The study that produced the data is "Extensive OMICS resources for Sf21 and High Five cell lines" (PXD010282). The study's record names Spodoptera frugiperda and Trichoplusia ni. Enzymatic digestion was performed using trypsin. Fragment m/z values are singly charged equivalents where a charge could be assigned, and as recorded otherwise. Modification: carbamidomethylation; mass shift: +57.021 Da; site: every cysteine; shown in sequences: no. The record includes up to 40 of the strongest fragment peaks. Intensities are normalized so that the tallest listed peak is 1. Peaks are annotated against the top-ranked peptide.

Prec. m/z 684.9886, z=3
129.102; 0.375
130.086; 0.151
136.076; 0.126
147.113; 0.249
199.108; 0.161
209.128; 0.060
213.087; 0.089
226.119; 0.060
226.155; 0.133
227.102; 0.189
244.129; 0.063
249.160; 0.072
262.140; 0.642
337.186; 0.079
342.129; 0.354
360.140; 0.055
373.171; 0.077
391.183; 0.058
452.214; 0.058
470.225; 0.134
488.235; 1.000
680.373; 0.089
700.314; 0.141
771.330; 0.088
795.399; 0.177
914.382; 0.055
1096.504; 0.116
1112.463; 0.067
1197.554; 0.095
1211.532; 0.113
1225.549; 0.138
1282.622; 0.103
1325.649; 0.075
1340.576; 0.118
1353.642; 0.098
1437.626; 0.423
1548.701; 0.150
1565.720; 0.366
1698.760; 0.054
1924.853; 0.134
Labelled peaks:
- y1 +K, 147.113
- y2 +D, 262.140
- y3 +E, 391.183
- y4 +P, 488.235
- y6 +PD, 700.314
- y11, 1282.622
- y14 +DWD, 1698.760
- y16 +PE, 1924.853
- b2 +KP, 226.155
- b4 +ED, 470.225
- b6 +WD, 771.330
- b11, 1353.642
- b13 +PD, 1565.720
- y1-H2O, 129.102
- y1-NH3, 130.086
- y2-H2O, 244.129
- y3-H2O, 373.171
- b2-NH3, 209.128
- b3-H2O, 337.186
- b4-H2O, 452.214
- b4-NH3^2+, 227.102
- b13-NH3, 1548.701
- a11, 1325.649
- int PT, 199.108
- int PD, 213.087
- int PED, 342.129
Top hit: KPEDWDDRPTIPDPEDK (near certain, 99%)
Chemical formula: C89H133N23O33
Precursor error: +0.2 ppm
Share of listed intensity explained: 75%
Bond coverage: 10 of 16
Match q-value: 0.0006
Precursor neutral mass: 2051.944 Da
Order taken from the database: W5-D6, D7-I11, P12-D13